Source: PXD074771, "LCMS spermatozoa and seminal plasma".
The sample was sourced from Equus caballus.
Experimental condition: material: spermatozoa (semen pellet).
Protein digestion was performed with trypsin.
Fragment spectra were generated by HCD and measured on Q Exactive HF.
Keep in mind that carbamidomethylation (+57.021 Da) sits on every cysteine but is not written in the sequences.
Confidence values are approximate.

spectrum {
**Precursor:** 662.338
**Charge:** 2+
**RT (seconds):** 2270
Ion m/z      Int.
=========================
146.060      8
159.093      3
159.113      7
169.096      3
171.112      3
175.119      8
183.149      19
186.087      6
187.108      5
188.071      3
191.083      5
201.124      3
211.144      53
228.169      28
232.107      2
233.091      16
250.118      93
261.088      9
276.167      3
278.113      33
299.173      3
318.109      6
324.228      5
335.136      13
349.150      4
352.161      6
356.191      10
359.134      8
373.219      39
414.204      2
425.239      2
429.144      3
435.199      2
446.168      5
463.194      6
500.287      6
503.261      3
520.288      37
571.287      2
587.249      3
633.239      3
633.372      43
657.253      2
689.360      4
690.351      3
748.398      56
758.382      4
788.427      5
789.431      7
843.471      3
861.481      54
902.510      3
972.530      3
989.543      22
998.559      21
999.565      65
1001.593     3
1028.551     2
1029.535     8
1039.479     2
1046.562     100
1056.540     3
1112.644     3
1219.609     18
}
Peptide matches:
  NYGQLDIFPTR, probability 99%
Modified residues: none
Elemental formula: C60H90N16O18
Explained intensity: 62%
Backbone bonds with an ion: 9 of 10
Protein's organism: Equus caballus
Residues the ladder does not order: N1-Y2
Assignments: 175.12 = y1+, 186.09 = internal GQ, 250.12 = a2+, 261.09 = b2-NH3+, 276.17 = y2+, 278.11 = b2+, 299.17 = internal GQL, 318.11 = b3-NH3+, 335.14 = b3+, 349.15 = internal YGQ, 356.19 = y3-NH3+, 373.22 = y3+, 435.20 = a4+, 446.17 = b4-NH3+, 463.19 = b4+, 503.26 = y4-NH3+, 520.29 = y4+, 633.37 = y5+, 748.40 = y6+, 843.47 = y7-H2O+, 861.48 = y7+, 989.54 = y8+, 1028.55 = y9-H2O+, 1029.54 = y9-NH3+, 1046.56 = y9+